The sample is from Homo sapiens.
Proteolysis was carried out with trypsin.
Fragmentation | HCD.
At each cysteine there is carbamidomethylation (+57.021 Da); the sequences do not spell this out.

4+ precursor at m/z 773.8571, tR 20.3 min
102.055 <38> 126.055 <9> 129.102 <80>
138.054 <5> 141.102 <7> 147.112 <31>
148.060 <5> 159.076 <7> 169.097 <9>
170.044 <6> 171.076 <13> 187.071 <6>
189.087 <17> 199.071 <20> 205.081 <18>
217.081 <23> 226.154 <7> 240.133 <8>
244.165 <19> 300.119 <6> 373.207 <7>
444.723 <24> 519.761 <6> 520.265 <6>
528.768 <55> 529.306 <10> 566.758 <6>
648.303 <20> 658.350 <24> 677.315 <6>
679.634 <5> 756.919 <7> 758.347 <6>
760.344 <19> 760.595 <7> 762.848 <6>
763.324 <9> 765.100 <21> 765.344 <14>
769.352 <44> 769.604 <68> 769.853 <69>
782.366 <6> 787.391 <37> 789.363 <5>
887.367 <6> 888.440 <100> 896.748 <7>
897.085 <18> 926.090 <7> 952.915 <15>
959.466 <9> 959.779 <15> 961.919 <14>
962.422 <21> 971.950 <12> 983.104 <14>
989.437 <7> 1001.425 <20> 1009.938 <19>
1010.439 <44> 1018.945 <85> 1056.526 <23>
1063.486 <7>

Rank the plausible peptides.
1. ESTSSEKVSQSPSKDSEENPATEERPEK (prob. 99%)

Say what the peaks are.
y7+: 888.440
b19++: 1018.945
y1-H2O+: 129.102
prec-NH3++++ isotope: 769.853
prec-NH3++++: 769.604
y9++: 528.768
b22+++: 769.352
b19-NH3++: 1010.439
a1+: 102.055
y6+: 787.391
y1+: 147.112
y5+: 658.350
y7++: 444.723
b2+: 217.081
y9+: 1056.526
b18++ isotope: 962.422
b2-H2O+: 199.071
y17+++: 648.303
b19-H2O++: 1009.938
y24+++ isotope: 897.085
a2+: 189.087
b18-H2O++: 952.915
b18++: 961.919
y17++: 971.950
y4+: 529.306
int. PA: 169.097
y24+++: 896.748
y3+: 373.207
b10+: 1063.486
int. PA-CO: 141.102
b11-H2O++: 566.758
y18+++: 677.315
y9-H2O++ isotope: 520.265
y13++: 758.347
y9-H2O++: 519.761
b3-H2O+: 300.119
b19+++: 679.634
b15++: 789.363

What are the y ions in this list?
y1, y3, y4, y5, y6, y7, y9, y13, y17, y18 and y24.